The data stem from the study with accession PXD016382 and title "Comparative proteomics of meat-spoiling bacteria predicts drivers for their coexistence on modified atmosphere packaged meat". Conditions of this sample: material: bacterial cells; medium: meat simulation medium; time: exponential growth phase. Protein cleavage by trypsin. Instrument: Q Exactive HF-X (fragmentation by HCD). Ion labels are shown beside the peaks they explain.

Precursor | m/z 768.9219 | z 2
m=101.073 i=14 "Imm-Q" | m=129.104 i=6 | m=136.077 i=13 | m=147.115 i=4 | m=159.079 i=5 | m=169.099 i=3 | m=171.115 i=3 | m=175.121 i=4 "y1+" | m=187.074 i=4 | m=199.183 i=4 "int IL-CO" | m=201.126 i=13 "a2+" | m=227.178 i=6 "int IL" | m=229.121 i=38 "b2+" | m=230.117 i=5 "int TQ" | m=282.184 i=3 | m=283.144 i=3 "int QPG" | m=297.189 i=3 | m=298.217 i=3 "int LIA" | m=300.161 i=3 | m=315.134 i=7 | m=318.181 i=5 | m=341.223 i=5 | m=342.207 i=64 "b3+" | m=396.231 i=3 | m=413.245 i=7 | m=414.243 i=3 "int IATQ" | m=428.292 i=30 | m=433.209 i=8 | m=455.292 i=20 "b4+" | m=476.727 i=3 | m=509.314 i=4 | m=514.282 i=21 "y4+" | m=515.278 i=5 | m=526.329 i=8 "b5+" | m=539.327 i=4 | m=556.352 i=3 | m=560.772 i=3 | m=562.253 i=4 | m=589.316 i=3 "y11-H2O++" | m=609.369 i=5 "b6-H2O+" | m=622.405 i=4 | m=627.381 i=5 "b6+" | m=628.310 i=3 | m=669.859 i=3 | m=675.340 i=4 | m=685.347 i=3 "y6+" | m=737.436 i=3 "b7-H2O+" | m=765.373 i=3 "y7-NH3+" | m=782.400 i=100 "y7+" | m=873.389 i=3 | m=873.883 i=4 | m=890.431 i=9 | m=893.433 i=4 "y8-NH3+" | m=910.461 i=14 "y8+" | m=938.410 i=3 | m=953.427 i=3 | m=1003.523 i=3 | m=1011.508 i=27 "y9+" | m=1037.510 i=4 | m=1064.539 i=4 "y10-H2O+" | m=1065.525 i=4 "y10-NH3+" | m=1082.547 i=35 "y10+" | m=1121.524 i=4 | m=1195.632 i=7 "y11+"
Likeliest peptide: DILIATQPGNPQNR
Confidence: 0.99
Formula: C65H109N21O22 | Precursor mass error: +15.4 ppm | Explained intensity: 70% | Backbone bonds with an ion: 9 of 13 | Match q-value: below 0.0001